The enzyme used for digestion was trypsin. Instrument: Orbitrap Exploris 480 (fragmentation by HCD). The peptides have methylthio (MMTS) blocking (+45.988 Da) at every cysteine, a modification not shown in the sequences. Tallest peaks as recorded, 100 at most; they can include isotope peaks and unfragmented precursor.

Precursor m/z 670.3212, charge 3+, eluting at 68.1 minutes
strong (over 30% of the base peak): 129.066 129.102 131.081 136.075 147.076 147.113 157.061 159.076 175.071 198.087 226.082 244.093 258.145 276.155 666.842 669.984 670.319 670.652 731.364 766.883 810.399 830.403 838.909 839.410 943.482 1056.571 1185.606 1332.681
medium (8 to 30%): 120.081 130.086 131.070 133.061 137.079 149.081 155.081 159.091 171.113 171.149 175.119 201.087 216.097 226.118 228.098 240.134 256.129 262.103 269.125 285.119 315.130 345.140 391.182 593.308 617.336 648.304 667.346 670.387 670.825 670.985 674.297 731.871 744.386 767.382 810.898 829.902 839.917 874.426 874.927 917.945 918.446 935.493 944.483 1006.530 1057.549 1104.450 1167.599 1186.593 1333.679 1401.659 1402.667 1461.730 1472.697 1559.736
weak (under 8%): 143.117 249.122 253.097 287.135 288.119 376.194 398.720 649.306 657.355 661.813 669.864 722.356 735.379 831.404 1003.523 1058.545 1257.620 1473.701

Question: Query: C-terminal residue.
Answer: It is lysine (K).

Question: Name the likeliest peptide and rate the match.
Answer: SSSAGSAEFEIIRGPEDEK, probability 0.99

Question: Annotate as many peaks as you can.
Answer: 147.113 is y1, 276.155 is y2, 391.182 is y3, 674.297 is y6, 830.403 is y7, 943.482 is y8, 1056.571 is y9, 1185.606 is y10, 593.308 is y10++, 1332.681 is y11, 666.842 is y11++, 1461.730 is y12, 731.364 is y12++, 766.883 is y13++, 810.399 is y14++, 838.909 is y15++, 874.426 is y16++, 917.945 is y17++, 175.071 is b2, 262.103 is b3, 129.102 is y1-H2O, 130.086 is y1-NH3, 258.145 is y2-H2O, 1167.599 is y10-H2O, 722.356 is y12-H2O++, 829.902 is y15-H2O++, 157.061 is b2-H2O, 244.093 is b3-H2O, 315.130 is b4-H2O, 1472.697 is b15-NH3, 147.076 is a2, 670.319 is parent+++, 129.066 is internal-AG, 131.081 is internal-SA-CO, 155.081 is internal-GP, 159.076 is internal-SA, 198.087 is internal-SAG-H2O, 201.087 is internal-AE, 216.097 is internal-SAG, 287.135 is internal-AGSA, 288.119 is internal-SAE, 345.140 is internal-GSAE, 120.081 is Imm-F, 667.346 is y11++ isotope, 670.652 is parent+++ isotope, 670.985 is parent+++ 2nd isotope, 731.871 is y12++ isotope, 767.382 is y13++ isotope, 810.898 is y14++ isotope, 831.404 is y7 isotope, 839.410 is y15++ isotope, 839.917 is y15++ 2nd isotope, 874.927 is y16++ isotope, 918.446 is y17++ isotope, 944.483 is y8 isotope, 1333.679 is y11 isotope, 1473.701 is b15-NH3 isotope

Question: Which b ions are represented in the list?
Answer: b2 and b3.

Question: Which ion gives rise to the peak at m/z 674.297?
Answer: The peak at m/z 674.297 belongs to y6, i.e. the last 6 residues (GPEDEK), charge 1+.